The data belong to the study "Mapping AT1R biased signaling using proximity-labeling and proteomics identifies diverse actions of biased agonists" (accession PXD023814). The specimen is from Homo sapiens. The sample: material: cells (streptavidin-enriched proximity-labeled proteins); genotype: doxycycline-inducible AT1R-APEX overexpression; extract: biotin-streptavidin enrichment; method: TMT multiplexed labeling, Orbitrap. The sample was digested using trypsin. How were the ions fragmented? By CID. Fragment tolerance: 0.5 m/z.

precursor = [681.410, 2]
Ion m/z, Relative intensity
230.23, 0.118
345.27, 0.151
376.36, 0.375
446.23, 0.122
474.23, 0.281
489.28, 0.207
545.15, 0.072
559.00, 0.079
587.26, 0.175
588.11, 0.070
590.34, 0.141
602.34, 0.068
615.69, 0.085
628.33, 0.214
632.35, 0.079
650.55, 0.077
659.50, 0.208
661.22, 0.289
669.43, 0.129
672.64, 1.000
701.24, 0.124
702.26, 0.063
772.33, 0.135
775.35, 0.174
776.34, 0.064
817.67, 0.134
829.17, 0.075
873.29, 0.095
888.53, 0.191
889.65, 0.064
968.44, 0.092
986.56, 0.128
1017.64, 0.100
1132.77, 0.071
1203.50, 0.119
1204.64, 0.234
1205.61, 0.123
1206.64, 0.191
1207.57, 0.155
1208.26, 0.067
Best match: (tmt)-DELNATLK(tmt) - 99%
Mods: a TMT 6/10/11-plex tag on the N-terminus and a TMT 6/10/11-plex tag on K8 | Formula: C54[13C]8H106N12[15N]2O19 | Theoretical neutral mass: 1360.7968 Da | Protein's organism: Homo sapiens | Precursor neutral mass: 1360.805 Da
Peak assignments: precursor-H2O++ = 672.64, y1+ = 376.36, y4+ = 661.22, b2+ = 474.23, y2+ = 489.28, y6+ = 888.53, b3+ = 587.26, y5+ = 775.35, b1+ = 345.27, y3+ = 590.34, b5+ = 772.33, b7+ = 986.56, b4+ = 701.24, a2+ = 446.23, y7+ = 1017.64, b6+ = 873.29, b7-H2O+ = 968.44, b3+ 13C = 588.11, y6+ 13C = 889.65, y5+ 13C = 776.34, b4+ 13C = 702.26